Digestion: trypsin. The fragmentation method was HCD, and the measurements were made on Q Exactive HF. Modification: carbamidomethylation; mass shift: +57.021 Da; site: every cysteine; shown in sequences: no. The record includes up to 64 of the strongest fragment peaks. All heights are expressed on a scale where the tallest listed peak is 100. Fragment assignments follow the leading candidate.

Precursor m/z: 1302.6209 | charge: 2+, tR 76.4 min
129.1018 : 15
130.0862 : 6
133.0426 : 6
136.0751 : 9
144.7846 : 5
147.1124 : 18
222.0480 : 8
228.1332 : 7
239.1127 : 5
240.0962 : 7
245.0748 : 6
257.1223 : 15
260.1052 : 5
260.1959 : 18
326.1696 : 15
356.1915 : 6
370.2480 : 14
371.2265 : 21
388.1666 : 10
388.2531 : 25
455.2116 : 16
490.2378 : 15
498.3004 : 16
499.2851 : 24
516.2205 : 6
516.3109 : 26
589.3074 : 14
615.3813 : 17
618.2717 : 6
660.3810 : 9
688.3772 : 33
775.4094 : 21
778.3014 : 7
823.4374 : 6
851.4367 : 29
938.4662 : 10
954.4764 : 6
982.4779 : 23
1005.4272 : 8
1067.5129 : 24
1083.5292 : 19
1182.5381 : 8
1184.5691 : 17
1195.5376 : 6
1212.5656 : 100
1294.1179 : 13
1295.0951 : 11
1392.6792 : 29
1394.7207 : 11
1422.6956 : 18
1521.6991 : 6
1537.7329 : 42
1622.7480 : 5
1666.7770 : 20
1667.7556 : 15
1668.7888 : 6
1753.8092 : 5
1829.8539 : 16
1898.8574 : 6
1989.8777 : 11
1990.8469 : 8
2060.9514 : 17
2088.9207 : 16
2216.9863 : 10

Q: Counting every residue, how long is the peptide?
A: Residues: 21.

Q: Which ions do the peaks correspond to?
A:
* 147.1124 = y1
* 260.1959 = y2
* 388.2531 = y3
* 516.3109 = y4
* 615.3813 = y5
* 775.4094 = y6
* 938.4662 = y7
* 1067.5129 = y8
* 1182.5381 = y9
* 1392.6792 = y11
* 1521.6991 = y12
* 1622.7480 = y13
* 1753.8092 = y14
* 490.2378 = b4
* 589.3074 = b5
* 688.3772 = b6
* 851.4367 = b7
* 982.4779 = b8
* 1083.5292 = b9
* 1212.5656 = b10
* 1422.6956 = b12
* 1537.7329 = b13
* 1666.7770 = b14
* 1829.8539 = b15
* 1989.8777 = b16
* 2088.9207 = b17
* 2216.9863 = b18
* 129.1018 = y1-18
* 130.0862 = y1-17
* 371.2265 = y3-17
* 498.3004 = y4-18
* 499.2851 = y4-17
* 1898.8574 = y15-18
* 1195.5376 = b10-17
* 660.3810 = a6
* 823.4374 = a7
* 954.4764 = a8
* 1184.5691 = a10
* 1294.1179 = parent-17^2+
* 228.1332 = internal VQ
* 245.0748 = internal DE
* 257.1223 = internal QQ
* 260.1052 = internal CV
* 326.1696 = internal PID
* 356.1915 = internal VQQ
* 455.2116 = internal EPID
* 516.2205 = internal CVQQ
* 618.2717 = internal PIDEY
* 778.3014 = internal PIDEYC
* 133.0426 = immonium C(cam)
* 136.0751 = immonium Y

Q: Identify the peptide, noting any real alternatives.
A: RGFEVVYMTEPIDEYCVQQLK
Chance of being right: 99%
Not ruled out: nothing close

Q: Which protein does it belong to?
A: Heat shock protein HSP 90-beta (Hsp90ab1, P11499), residues 506 to 526.

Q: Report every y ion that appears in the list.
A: y1, y2, y3, y4, y5, y6, y7, y8, y9, y11, y12, y13 and y14.

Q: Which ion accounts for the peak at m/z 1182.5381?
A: m/z 1182.5381 is identified as y9, representing the last 9 residues (DEYCVQQLK), charge 1+.

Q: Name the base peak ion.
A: The ion b10 accounts for m/z 1212.5656: the first 10 residues (RGFEVVYMTE), charge 1+.